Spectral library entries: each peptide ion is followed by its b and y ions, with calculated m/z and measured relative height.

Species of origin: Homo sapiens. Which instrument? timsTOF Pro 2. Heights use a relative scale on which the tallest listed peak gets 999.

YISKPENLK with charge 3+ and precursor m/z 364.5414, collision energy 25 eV
252.145 (144) (y4(2+)); 260.197 (142) (y2); 277.155 (123) (b2);
364.187 (161) (b3); 364.719 (167) (y6(2+)); 374.240 (171) (y3);
408.235 (196) (y7(2+)); 464.777 (86) (y8(2+)); 492.282 (52) (b4);
503.282 (148) (y4); 600.335 (999) (y5); 728.430 (98) (y6);
815.462 (127) (y7); 832.420 (48) (b7)

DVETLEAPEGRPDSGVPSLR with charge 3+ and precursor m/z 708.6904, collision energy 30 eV
215.103 (226) (b2); 286.182 (126) (y5(2+)); 344.145 (176) (b3);
375.235 (110) (y3); 445.193 (234) (b4); 464.248 (195) (y9(2+));
472.288 (217) (y4); 542.299 (88) (y10(2+)); 558.277 (303) (b5);
570.810 (417) (y11(2+)); 599.291 (153) (b11(2+)); 628.378 (100) (y6);
635.331 (172) (y12(2+)); 647.817 (165) (b12(2+)); 683.857 (599) (y13(2+));
687.320 (272) (b6); 705.331 (141) (b13(2+)); 715.410 (131) (y7);
719.376 (656) (y14(2+)); 758.357 (212) (b7); 783.897 (999) (y15(2+));
830.437 (184) (y8); 840.439 (441) (y16(2+)); 855.409 (95) (b8);
890.963 (670) (y17(2+)); 927.489 (134) (y9); 955.484 (229) (y18(2+));
984.452 (83) (b9); 1041.474 (55) (b10)

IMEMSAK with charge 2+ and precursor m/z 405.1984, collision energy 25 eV
218.150 (97) (y2); 245.132 (84) (b2); 305.182 (129) (y3);
374.174 (10) (b3); 436.222 (229) (y4); 565.265 (646) (y5);
592.247 (81) (b5); 696.305 (999) (y6)

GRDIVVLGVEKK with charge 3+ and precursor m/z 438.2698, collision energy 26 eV
275.208 (69) (y2); 320.692 (72) (b6(2+)); 329.157 (61) (b3);
337.216 (94) (y6(2+)); 377.235 (54) (b7(2+)); 386.750 (90) (y7(2+));
404.250 (69) (y3); 405.745 (95) (b8(2+)); 442.241 (360) (b4);
503.319 (125) (y4); 541.309 (881) (b5); 560.340 (999) (y5);
628.390 (24) (y11(2+)); 640.378 (508) (b6); 673.424 (425) (y6);
753.462 (122) (b7); 772.493 (152) (y7); 810.483 (84) (b8);
871.561 (49) (y8); 909.552 (82) (b9); 1038.594 (85) (b10)

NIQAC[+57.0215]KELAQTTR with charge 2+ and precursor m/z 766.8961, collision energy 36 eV
228.134 (310) (b2); 356.193 (301) (b3); 427.230 (534) (b4);
505.273 (198) (y4); 576.310 (474) (y5); 689.394 (388) (y6);
818.437 (999) (y7); 844.398 (198) (b7); 946.532 (336) (y8);
957.482 (396) (b8); 1106.562 (517) (y9); 1156.578 (95) (b10);
1177.599 (198) (y10); 1305.658 (190) (y11)

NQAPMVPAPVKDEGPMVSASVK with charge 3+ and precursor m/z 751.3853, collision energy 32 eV
243.109 (242) (b2); 314.146 (300) (b3); 404.250 (155) (y4);
411.199 (53) (b4); 491.282 (153) (y5); 542.239 (44) (b5);
560.271 (75) (y11(2+)); 567.310 (87) (b11(2+)); 590.351 (122) (y6);
624.319 (162) (y12(2+)); 641.308 (120) (b6); 717.856 (180) (b14(2+));
722.379 (116) (y14(2+)); 757.898 (113) (y15(2+)); 806.424 (355) (y16(2+));
809.397 (51) (b8); 818.444 (20) (y8); 855.958 (104) (y17(2+));
875.466 (124) (y9); 921.479 (91) (y18(2+)); 970.005 (999) (y19(2+));
1004.508 (49) (y10); 1005.519 (273) (b10); 1005.524 (524) (y20(2+));
1119.535 (42) (y11)

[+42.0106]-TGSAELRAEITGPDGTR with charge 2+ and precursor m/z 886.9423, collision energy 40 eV
288.119 (999) (b3); 488.199 (588) (b5); 757.384 (367) (b7);
1285.686 (543) (y12); 1325.670 (646) (b13); 1598.766 (543) (b16)

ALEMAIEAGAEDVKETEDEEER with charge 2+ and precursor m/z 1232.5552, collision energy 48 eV
433.204 (999) (y3); 516.249 (500) (b5); 562.247 (870) (y4);
629.333 (906) (b6); 677.274 (888) (y5); 806.316 (518) (y6);
829.412 (740) (b8); 886.434 (962) (b9); 907.364 (796) (y7)